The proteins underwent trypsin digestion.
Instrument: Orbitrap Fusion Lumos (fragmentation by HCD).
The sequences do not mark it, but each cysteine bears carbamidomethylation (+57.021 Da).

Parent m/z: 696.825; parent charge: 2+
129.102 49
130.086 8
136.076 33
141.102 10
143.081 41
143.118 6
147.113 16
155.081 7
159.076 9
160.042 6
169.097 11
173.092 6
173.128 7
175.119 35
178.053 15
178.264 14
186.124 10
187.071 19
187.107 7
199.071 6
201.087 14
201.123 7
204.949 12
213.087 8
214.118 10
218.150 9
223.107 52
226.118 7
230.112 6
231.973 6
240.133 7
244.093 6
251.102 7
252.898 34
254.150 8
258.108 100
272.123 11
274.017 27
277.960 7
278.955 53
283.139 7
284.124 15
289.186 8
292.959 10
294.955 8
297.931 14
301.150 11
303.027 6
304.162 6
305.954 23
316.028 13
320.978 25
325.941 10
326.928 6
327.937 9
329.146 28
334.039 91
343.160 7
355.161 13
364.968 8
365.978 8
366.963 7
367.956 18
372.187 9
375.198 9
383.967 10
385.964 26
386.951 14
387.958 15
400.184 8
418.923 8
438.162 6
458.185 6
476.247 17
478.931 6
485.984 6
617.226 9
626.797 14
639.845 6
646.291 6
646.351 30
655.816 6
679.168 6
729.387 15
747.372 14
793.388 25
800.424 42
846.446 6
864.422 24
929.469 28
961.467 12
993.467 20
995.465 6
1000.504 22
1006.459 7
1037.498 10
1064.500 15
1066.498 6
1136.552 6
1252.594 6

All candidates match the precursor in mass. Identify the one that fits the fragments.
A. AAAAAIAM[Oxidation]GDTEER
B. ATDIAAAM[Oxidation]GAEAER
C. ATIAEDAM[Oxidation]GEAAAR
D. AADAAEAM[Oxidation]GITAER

Option D: AADAAEAM[Oxidation]GITAER.

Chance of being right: 0.99
Annotation: b2 (143.081); y1 (175.119); a3 (230.112); b3 (258.108); int AAE (272.123); a4 (301.150); y2 (304.162); b4 (329.146); int AAEA (343.160); a5 (372.187); y3 (375.198); b5 (400.184); y4 (476.247); y6 (646.351); y7-CH4SO (729.387); y7 (793.388); y8-CH4SO (800.424); y8 (864.422); y9-CH4SO (929.469); y9 (993.467); y10-CH4SO (1000.504); y10 (1064.500)